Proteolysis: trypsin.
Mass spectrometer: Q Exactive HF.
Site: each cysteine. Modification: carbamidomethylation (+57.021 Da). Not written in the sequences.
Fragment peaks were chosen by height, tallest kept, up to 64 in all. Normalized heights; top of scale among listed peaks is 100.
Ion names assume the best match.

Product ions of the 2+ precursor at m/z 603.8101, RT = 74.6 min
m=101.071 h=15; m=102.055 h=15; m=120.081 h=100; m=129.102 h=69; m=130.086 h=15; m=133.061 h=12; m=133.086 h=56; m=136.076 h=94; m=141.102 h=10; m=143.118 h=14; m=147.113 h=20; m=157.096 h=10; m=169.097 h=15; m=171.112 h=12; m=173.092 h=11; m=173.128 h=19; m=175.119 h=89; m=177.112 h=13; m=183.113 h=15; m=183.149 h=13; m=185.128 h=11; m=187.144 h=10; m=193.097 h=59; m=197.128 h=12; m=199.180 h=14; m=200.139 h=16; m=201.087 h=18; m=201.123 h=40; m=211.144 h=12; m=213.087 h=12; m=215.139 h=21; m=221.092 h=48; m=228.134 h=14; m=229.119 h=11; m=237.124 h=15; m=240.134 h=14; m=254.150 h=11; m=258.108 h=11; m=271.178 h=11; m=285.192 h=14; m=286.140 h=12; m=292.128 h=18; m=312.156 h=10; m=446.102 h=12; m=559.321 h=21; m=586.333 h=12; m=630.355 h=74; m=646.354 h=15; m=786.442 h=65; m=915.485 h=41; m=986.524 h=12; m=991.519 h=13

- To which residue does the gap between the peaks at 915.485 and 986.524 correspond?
  The distance between the peaks is 71.039, which fits the residue mass of alanine (A), 71.037.

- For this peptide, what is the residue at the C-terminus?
  R = arginine.

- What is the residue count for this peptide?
  Its length is 12 residues.

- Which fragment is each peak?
  175.119 [y1 +R]; 559.321 [y5]; 630.355 [y6 +A]; 786.442 [y8 +GV]; 915.485 [y9 +E]; 986.524 [y10 +A]; 221.092 [b2 +GY]; 292.128 [b3 +A]; 193.097 [a2]; 129.102 [int GV-CO]; 143.118 [int VA-CO]; 157.096 [int GV]; 171.112 [int VA]; 173.092 [int AE-CO]; 185.128 [int LA]; 201.087 [int AE]; 228.134 [int GVA]; 258.108 [int AEG]; 286.140 [int EGV]; 102.055 [imm. E]; 136.076 [imm. Y]

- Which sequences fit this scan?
  GYAEGVAAELAR
Confidence: firm

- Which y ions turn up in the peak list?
  y1, y5, y6, y8, y9 and y10.